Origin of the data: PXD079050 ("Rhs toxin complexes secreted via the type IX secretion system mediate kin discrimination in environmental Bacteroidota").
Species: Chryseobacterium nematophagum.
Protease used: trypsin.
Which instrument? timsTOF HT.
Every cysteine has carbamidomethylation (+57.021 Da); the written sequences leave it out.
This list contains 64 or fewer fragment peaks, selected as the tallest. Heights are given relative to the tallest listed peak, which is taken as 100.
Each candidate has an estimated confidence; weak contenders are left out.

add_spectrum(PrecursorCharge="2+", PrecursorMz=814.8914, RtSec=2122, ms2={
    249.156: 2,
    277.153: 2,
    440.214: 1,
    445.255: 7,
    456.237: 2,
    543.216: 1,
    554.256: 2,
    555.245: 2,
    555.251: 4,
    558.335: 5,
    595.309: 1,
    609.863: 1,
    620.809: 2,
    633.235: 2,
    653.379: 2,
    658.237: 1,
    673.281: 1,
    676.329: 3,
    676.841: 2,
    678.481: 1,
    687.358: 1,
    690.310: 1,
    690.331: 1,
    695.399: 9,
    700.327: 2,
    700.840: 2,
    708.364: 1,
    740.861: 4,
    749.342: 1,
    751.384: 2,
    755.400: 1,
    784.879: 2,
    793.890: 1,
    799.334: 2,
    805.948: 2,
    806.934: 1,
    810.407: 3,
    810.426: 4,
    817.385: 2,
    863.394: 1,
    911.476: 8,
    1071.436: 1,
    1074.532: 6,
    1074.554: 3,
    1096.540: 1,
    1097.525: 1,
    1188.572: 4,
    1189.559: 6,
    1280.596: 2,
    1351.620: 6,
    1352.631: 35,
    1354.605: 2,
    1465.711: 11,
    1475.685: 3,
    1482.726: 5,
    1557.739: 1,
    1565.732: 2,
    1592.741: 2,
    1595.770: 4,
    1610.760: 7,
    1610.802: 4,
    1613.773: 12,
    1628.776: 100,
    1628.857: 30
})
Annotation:
| m/z | ion |
|---|---|
| 445.255 | y4 |
| 558.335 | y5 |
| 695.399 | y6 |
| 810.426 | y7 |
| 911.476 | y8 |
| 456.237 | y8 2+ |
| 1074.532 | y9 |
| 1189.559 | y10 |
| 1352.631 | y11 |
| 1465.711 | y12 |
| 277.153 | b2 |
| 440.214 | b3 |
| 555.245 | b4 |
| 1071.436 | b8 |
| 249.156 | a2 |
| 1628.776 | precursor |
Interpretation: YIYN[+0.9840]YTDHLGNVR
Chance of being right: 0.99
Modifications: deamidation on N4
Calculated monoisotopic mass: 1627.7631 Da
Precursor error: +3.2 ppm
Share of listed intensity explained: 58%
Bonds covered: 9 of 12
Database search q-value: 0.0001
Precursor neutral mass: 1627.768 Da